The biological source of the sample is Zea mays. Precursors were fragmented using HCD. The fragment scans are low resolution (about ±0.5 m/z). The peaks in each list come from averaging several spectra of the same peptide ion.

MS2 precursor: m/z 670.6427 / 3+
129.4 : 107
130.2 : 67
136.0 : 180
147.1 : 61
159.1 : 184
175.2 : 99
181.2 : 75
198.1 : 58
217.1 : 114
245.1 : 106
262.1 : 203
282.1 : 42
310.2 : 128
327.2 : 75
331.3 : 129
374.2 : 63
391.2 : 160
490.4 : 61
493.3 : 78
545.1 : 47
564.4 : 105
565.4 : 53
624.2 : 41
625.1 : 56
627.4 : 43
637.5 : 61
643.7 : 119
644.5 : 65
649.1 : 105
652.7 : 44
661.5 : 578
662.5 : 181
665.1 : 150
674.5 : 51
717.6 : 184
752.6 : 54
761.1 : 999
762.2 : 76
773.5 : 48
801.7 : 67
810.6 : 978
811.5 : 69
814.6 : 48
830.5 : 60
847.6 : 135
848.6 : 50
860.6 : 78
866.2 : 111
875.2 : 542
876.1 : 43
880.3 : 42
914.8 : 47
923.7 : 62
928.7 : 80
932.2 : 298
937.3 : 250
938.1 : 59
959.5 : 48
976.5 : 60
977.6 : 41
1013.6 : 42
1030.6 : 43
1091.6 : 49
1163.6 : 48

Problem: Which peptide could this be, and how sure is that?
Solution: M[+15.9949]NEVSSVRDEWPANFGR (confident, 99%)

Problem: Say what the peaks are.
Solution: 175.2 is y1; 493.3 is y4; 564.4 is y5; 661.5 is y6; 331.3 is y6 2+; 847.6 is y7; 976.5 is y8; 1091.6 is y9; 717.6 is y12 2+; 761.1 is y13 2+; 810.6 is y14 2+; 875.2 is y15 2+; 932.2 is y16 2+; 262.1 is b2; 391.2 is b3; 490.4 is b4; 1163.6 is b10; 830.5 is y7-NH3; 959.5 is y8-NH3; 866.2 is y15-H2O 2+; 245.1 is b2-NH3; 374.2 is b3-NH3; 159.1 is W immonium; 565.4 is y5 M+1; 662.5 is y6 M+1; 848.6 is y7 M+1; 977.6 is y8 M+1

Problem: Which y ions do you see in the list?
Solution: y1, y4, y5, y6, y7, y8, y9, y12, y13, y14, y15 and y16.